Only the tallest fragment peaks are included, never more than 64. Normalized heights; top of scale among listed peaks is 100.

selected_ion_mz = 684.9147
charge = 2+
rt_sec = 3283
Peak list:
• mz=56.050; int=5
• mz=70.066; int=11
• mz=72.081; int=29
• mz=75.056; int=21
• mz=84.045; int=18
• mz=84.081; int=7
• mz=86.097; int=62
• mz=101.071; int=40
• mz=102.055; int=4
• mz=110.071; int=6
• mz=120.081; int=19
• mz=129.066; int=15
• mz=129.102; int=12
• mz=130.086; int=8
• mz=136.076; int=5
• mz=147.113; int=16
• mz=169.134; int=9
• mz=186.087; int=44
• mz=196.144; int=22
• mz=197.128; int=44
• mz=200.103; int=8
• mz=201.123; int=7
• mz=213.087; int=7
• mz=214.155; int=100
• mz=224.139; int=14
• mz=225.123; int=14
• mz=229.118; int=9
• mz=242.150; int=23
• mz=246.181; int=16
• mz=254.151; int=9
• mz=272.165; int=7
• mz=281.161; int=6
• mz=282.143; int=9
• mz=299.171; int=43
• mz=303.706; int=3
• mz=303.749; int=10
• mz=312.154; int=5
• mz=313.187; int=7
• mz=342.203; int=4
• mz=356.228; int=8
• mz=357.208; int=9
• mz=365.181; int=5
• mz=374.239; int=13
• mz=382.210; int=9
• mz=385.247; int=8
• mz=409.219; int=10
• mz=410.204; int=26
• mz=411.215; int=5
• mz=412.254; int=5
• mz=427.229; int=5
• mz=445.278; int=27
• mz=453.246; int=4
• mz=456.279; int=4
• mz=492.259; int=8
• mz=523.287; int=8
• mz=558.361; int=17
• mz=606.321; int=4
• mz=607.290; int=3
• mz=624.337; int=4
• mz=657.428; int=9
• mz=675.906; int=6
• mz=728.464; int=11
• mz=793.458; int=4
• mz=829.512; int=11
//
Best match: QIGQLTAVIAQVK
Reliability: high, 99%
Matched intensity: 71%; Bond coverage: 11 of 12; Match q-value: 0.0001; Protein match: Alanine--tRNA ligase (alaS, A0ABM9MYZ5); Residues: 785-797; Taxon: Fructobacillus tropaeoli; Observed mass: 1367.815 Da; Order taken from the database: Q1-I2
Annotated peaks: Imm-V 72.081; Imm-Q-NH3 84.045; Imm-K-NH3 84.081; Imm-L/I 86.097; a1 101.071; y1-H2O 129.102; y1-NH3 130.086; y1 147.113; int GQ 186.087; int AQ 200.103; a2 214.155; b2-H2O 224.139; b2-NH3 225.123; b2 242.150; y2 246.181; b3-H2O 281.161; b3-NH3 282.143; b3 299.171; int IAQ 313.187; y3-H2O 356.228; y3 374.239; int LTAV 385.247; b4-H2O 409.219; b4-NH3 410.204; int IGQL 412.254; b4 427.229; y4 445.278; b5-NH3 523.287; y5 558.361; b6-NH3 624.337; y6 657.428; prec-H2O++ 675.906; y7 728.464; b8-H2O 793.458; y8 829.512

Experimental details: The sample was sourced from Fructobacillus tropaeoli. Sample details: strain: CRL 2034; material: cell-free extract; medium: MRSf; time: 24 h growth; extract: size-exclusion chromatography selenium peak fraction, trypsin digest. enzyme=trypsin. Fragmentation: HCD; instrument: Q Exactive HF.